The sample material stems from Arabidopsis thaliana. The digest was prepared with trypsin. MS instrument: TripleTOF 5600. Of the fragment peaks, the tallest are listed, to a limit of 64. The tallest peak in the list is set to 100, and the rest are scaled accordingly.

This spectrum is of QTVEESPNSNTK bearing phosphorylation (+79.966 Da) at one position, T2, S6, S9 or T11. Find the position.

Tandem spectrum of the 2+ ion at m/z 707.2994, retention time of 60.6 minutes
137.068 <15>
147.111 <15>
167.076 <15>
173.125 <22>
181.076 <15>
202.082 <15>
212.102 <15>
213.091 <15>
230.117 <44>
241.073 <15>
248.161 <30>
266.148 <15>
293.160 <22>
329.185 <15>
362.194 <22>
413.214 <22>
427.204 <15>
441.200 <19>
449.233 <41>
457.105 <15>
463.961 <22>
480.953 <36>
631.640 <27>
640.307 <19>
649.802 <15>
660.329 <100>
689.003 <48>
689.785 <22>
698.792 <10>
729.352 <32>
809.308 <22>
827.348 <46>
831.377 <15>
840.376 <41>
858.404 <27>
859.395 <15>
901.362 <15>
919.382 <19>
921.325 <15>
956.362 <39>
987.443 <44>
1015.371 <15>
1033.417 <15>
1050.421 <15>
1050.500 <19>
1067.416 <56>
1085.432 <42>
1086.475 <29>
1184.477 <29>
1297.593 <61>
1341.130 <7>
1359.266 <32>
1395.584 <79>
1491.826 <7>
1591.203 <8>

Position of the modification: S6. Written out: QTVEES[Phospho]PNSNTK. y4 at 449.233 and y6 at 660.329 will fit S6 but will not fit S9. S6 fits b2 at 230.117, y8 at 956.362 and y9 at 1085.432; the alternative, T2, fails to. For y2 at 248.161, y4 at 449.233 and y6 at 660.329, S6 gives a match and placement on T11 gives none.

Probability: 99%
Labelled peaks:
147.11: y1
248.16: y2
449.23: y4
660.33: y6
956.36: y8
1085.43: y9
1184.48: y10
230.12: b2
329.19: b3
729.35: y7-H3PO4
809.31: y7-H2O
858.40: y8-H3PO4
987.44: y9-H3PO4
1067.42: y9-H2O
212.10: b2-H2O
213.09: b2-NH3
441.20: b4-NH3
698.79: precursor-NH3 2+
202.08: int NS